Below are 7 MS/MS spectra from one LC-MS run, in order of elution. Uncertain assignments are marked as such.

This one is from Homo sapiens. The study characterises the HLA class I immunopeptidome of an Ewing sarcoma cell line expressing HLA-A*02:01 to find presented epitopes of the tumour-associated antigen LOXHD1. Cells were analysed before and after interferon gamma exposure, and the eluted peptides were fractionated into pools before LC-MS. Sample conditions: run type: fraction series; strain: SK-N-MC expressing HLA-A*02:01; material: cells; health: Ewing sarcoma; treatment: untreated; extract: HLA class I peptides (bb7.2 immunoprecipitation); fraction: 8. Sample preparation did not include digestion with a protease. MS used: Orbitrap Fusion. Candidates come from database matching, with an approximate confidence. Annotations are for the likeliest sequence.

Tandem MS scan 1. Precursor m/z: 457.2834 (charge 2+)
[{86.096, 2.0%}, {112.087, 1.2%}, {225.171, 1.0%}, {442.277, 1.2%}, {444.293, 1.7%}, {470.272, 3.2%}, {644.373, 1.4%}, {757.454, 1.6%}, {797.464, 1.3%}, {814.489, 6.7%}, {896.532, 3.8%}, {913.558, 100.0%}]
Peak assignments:
mz,ion
444.293,y4+
644.373,y6+
757.454,y7+
470.272,b4+
442.277,a4+
913.558,precursor+
86.096,immonium L/I
112.087,immonium R-NH3
Likeliest peptide: RLAELRGV, uncertain or RLAERVVA, outside chance
The evidence is split between these peptides.
Precursor neutral mass: 912.552 Da

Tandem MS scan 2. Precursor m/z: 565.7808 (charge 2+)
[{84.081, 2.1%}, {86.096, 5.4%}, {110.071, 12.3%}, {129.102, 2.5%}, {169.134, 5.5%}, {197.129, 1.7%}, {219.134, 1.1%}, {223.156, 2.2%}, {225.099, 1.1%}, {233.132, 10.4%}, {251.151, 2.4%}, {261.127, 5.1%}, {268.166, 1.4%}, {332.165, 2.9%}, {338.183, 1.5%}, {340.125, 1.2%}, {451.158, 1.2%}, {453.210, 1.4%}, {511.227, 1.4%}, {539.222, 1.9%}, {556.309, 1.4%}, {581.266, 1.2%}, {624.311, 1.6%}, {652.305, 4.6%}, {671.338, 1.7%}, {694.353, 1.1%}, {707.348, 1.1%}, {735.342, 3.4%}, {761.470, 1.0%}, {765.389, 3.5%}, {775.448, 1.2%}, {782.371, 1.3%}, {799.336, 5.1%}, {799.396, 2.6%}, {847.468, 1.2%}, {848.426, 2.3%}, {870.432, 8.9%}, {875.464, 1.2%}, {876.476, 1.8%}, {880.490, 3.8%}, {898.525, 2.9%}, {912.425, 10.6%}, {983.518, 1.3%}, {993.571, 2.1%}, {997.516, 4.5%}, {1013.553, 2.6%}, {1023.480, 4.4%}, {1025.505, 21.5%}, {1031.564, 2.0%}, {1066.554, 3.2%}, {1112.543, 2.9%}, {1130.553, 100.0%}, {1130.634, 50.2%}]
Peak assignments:
mz,ion
219.134,y2+
556.309,y5+
671.338,y6+
799.396,y7+
870.432,y8+
983.518,y9+
261.127,b2+
332.165,b3+
799.336,b7+
912.425,b8+
1025.505,b9+
782.371,y7-NH3+
197.129,b2-CH4SO+
268.166,b3-CH4SO+
735.342,b7-CH4SO+
848.426,b8-CH4SO+
233.132,a2+
997.516,a9+
1130.553,precursor+
340.125,internal-DSH
453.210,internal-DSHL
86.096,immonium L/I
110.071,immonium H
Likeliest peptide: M(ox)LAQDSHLLS, secure
Chemical formula: C47H79N13O17S
Calculated mass: 1129.5438 Da
Bonds covered: 8 of 9
Precursor neutral mass: 1129.547 Da
Likely co-fragmented peptide: HLSRYLKDV/2 at m/z 565.82, with b2+ 251.151, b3+ 338.183, y7+ 880.490, b7+ 898.525, y8+ 993.571, b8+ 1013.553

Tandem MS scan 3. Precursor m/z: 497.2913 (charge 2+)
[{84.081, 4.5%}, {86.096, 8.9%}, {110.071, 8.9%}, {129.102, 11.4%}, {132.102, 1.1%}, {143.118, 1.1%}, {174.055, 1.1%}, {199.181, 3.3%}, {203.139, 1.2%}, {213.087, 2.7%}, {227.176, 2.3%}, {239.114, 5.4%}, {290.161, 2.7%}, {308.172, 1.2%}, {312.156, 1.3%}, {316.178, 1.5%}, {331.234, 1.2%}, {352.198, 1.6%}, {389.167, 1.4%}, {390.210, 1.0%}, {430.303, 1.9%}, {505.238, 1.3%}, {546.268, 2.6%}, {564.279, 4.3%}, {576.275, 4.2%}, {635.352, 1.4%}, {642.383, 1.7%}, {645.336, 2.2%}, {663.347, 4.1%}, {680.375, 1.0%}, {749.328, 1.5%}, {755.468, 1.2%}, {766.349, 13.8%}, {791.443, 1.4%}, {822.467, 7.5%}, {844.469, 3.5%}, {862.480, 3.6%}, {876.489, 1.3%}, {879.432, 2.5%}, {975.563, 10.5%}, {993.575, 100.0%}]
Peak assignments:
mz,ion
132.102,y1+
203.139,y2+
331.234,y3+
430.303,y4+
642.383,y6+
755.468,y7+
239.114,b2+
352.198,b3+
564.279,b5+
663.347,b6+
791.443,b7+
862.480,b8+
546.268,b5-H2O+
645.336,b6-H2O+
844.469,b8-H2O+
635.352,a6+
993.575,precursor+
312.156,internal-PDV
84.081,immonium K-NH3
86.096,immonium L/I
110.071,immonium H
Likeliest peptide: HTLPDVKAL, secure
Chemical formula: C45H76N12O13
Calculated mass: 992.5655 Da
Bonds covered: 6 of 8
Precursor neutral mass: 992.568 Da

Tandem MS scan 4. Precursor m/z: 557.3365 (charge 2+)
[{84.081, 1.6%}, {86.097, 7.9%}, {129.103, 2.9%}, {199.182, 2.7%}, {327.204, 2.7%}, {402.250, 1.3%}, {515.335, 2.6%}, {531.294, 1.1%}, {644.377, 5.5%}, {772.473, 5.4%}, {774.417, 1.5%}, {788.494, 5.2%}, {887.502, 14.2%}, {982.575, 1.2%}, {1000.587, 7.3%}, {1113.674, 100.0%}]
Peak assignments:
mz,ion
402.250,y3+
515.335,y4+
644.377,y5+
772.473,y6+
887.502,y7+
1000.587,y8+
982.575,b8+
199.182,a2+
1113.674,precursor+
84.081,immonium K-NH3
86.097,immonium L/I
Likeliest peptide: ILDKEINRL, secure
Chemical formula: C49H88N14O15
Calculated mass: 1112.6554 Da
Bonds covered: 7 of 8
Precursor neutral mass: 1112.658 Da

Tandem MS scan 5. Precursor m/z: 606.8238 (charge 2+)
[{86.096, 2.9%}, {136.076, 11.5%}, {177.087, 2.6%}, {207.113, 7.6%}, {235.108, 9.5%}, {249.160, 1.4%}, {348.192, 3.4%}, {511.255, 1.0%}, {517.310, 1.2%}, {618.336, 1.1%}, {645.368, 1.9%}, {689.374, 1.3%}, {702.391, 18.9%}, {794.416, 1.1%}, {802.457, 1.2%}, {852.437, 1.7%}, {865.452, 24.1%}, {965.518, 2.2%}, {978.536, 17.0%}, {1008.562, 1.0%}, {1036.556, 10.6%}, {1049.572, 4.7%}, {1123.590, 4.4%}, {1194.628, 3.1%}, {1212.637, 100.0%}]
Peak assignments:
mz,ion
177.087,y2+
517.310,y5+
645.368,y6+
702.391,y7+
865.452,y8+
978.536,y9+
1049.572,y10+
235.108,b2+
348.192,b3+
511.255,b4+
852.437,b7+
965.518,b8+
1036.556,b9+
1123.590,b10+
207.113,a2+
1008.562,a9+
1212.637,precursor+
86.096,immonium L/I
136.076,immonium Y
Likeliest peptide: YALYGQRLASA, secure
Chemical formula: C55H85N15O16
Calculated mass: 1211.6299 Da
Bonds covered: 10 of 10
Precursor neutral mass: 1211.633 Da

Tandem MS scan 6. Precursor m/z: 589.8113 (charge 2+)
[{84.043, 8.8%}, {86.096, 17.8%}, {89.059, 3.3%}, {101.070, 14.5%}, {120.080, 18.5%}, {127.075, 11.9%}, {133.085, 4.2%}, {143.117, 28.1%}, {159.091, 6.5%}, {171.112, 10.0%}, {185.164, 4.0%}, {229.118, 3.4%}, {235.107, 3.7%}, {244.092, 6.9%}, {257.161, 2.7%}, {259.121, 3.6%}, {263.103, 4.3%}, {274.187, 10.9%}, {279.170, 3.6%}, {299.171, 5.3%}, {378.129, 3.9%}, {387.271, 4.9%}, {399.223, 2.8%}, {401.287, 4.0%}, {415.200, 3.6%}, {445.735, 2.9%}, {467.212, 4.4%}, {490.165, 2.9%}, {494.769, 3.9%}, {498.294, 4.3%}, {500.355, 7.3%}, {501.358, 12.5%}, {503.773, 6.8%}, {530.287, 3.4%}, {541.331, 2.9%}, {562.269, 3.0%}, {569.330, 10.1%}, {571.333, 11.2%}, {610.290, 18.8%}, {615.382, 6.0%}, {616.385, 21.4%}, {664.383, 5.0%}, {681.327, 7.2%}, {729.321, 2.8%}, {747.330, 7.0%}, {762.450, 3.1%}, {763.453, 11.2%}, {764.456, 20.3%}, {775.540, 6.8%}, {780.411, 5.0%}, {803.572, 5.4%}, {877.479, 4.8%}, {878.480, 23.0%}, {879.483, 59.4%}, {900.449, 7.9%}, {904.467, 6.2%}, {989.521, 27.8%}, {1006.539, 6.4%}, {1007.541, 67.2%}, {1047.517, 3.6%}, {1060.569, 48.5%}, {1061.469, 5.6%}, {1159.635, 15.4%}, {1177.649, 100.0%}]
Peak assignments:
mz,ion
279.170,y2+
610.290,y5+
681.327,y6+
399.223,b4+
498.294,b5+
569.330,b6+
900.449,b9+
1047.517,b10+
185.164,a2+
541.331,a6+
86.096,immonium L/I
120.080,immonium F
Likeliest peptide: VLGEVAPSM(ox)FL, probable
Chemical formula: C54H87N11O16S
Calculated mass: 1177.6053 Da
Bonds covered: 5 of 10
Precursor neutral mass: 1177.608 Da
Likely co-fragmented peptide: GLQDFDLLRV/2 at m/z 588.33, with b2+ 171.112, y2+ 274.187, b3+ 299.171, y3+ 387.271, y4+ 500.355, y5+ 615.382, y6+ 762.450, y7+ 877.479

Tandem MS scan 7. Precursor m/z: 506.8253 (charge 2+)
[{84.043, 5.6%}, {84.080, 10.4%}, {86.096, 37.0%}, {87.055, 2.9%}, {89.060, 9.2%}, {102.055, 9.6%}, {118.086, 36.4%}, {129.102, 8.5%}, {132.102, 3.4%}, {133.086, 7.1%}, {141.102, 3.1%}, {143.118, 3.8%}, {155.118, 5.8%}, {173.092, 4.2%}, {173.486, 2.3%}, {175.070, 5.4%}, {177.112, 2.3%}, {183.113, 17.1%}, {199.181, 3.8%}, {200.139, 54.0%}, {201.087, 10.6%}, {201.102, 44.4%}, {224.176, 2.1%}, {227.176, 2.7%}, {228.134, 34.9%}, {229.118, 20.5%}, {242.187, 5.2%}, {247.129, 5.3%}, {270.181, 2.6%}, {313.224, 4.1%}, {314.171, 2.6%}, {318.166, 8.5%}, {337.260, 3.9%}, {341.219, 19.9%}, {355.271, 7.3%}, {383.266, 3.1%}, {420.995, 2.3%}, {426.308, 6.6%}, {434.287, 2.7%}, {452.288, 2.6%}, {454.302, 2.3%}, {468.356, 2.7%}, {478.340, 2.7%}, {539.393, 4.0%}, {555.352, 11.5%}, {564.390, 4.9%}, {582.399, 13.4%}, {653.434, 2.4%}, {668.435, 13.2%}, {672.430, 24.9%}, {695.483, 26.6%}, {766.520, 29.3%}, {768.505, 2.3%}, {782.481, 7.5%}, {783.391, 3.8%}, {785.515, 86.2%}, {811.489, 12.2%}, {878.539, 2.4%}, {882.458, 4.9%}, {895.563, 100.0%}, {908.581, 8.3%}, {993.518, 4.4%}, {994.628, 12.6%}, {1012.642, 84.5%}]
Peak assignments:
mz,ion
118.086,y1+
247.129,y2+
318.166,y3+
672.430,y6+
785.515,y7+
228.134,b2+
341.219,b3+
582.399,b5+
695.483,b6+
766.520,b7+
895.563,b8+
229.118,y2-H2O+
452.288,b4-NH3+
564.390,b5-H2O+
878.539,b8-NH3+
87.055,a1+
200.139,a2+
313.224,a3+
1012.642,precursor+
173.092,internal-AE-CO
199.181,internal-LL-CO
201.087,internal-AE
227.176,internal-LL
242.187,internal-LK
314.171,internal-IAE
355.271,internal-LLK
426.308,internal-KLIA
468.356,internal-LLKL
84.043,immonium E-H2O
84.080,immonium K-NH3
86.096,immonium L/I
102.055,immonium E
Likeliest peptide: NLLKLIAEV, secure
Chemical formula: C47H85N11O13
Calculated mass: 1011.6328 Da
Bonds covered: 6 of 8
Precursor neutral mass: 1011.636 Da